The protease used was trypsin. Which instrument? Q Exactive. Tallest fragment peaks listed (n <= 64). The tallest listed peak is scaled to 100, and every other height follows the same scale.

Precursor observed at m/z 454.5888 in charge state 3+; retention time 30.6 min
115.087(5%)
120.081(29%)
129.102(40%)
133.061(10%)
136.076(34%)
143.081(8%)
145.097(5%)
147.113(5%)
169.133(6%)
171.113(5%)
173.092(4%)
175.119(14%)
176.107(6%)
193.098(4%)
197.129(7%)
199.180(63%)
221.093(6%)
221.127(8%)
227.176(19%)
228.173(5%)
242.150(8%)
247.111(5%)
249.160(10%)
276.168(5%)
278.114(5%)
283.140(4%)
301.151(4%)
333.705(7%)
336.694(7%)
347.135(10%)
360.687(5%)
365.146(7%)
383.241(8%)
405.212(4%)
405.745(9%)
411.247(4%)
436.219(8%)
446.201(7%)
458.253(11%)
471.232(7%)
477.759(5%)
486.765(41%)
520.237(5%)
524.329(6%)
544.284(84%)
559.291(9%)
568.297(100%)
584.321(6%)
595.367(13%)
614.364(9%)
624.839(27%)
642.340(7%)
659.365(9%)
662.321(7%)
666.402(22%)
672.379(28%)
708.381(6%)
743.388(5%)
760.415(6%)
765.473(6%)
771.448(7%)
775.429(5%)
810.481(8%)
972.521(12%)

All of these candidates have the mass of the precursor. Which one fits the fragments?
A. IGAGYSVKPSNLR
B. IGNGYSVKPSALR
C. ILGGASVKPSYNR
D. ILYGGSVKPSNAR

ILYGGSVKPSNAR (D). How many b and y ions does each candidate match? 4 for A, 3 for B, 4 for C and 11 for D.

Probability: 99%
Annotated peaks:
136.076  imm. Y
175.119  y1
193.098  internal-YG-CO
199.180  a2
221.093  internal-YG
227.176  b2
228.173  internal-VK
278.114  internal-YGG
301.151  internal-GGSV
336.694  y6 2+
365.146  internal-YGGS
458.253  y9 2+
477.759  y10-H2O 2+
486.765  y10 2+
544.284  y5
559.291  y11-H2O 2+
568.297  y11 2+
624.839  y12 2+
672.379  y6
771.448  y7
972.521  y10